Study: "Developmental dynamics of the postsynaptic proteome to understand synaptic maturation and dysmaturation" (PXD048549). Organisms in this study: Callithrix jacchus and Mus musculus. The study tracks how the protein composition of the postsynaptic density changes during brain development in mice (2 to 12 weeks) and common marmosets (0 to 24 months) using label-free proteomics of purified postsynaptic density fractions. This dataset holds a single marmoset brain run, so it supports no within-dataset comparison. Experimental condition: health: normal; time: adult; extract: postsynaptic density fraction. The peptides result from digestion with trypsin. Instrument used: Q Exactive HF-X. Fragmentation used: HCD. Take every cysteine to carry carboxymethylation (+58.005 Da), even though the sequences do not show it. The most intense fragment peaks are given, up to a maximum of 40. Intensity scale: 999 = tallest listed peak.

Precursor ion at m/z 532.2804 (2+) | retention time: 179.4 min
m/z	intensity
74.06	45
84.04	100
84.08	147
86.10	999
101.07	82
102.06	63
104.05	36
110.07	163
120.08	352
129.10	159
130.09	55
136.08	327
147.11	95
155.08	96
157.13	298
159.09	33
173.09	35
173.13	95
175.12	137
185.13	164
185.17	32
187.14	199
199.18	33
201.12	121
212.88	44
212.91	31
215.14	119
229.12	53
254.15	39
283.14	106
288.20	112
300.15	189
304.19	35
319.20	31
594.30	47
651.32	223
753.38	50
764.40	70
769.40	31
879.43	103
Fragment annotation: 74.06 -> immonium T, 86.10 -> immonium L/I, 120.08 -> immonium F, 157.13 -> a2, 175.12 -> y1, 185.13 -> b2, 201.12 -> int. LD-CO, 229.12 -> int. LD, 300.15 -> b3, 594.30 -> y5, 651.32 -> y6, 764.40 -> y7, 879.43 -> y8
Call: ALDLGGTNFR, probability 0.99
PTMs: none
Formula: C46H74N14O15
Share of listed intensity explained: 54%
Specificity: one end was not made by the enzyme
Order not fixed by the main ion series: A1-L2, G6-F9